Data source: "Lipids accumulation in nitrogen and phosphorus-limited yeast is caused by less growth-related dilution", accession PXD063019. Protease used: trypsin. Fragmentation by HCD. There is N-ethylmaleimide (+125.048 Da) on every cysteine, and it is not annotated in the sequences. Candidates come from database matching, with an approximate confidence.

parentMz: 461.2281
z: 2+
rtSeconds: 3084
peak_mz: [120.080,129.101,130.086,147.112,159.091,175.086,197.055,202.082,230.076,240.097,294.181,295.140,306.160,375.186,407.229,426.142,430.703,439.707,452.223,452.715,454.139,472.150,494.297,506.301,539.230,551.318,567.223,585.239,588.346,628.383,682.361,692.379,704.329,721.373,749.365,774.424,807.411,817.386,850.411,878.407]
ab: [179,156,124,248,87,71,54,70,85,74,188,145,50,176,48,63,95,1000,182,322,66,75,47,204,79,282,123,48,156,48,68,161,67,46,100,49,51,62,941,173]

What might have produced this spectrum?
NDWVM[Oxidation]IK 99%

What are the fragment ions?
147.112 y1; 407.229 y3; 506.301 y4; 692.379 y5; 807.411 y6; 230.076 b2; 129.101 y1-H2O; 130.086 y1-NH3; 628.383 y5-CH4SO; 202.082 a2; 452.223 prec-H2O 2+; 452.715 prec-NH3 2+; 159.091 imm. W

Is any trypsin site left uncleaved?
None.

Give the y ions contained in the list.
y1, y3, y4, y5 and y6.

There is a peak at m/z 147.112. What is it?
mz=147.112; ion=y1; description=the last residue (K), charge 1+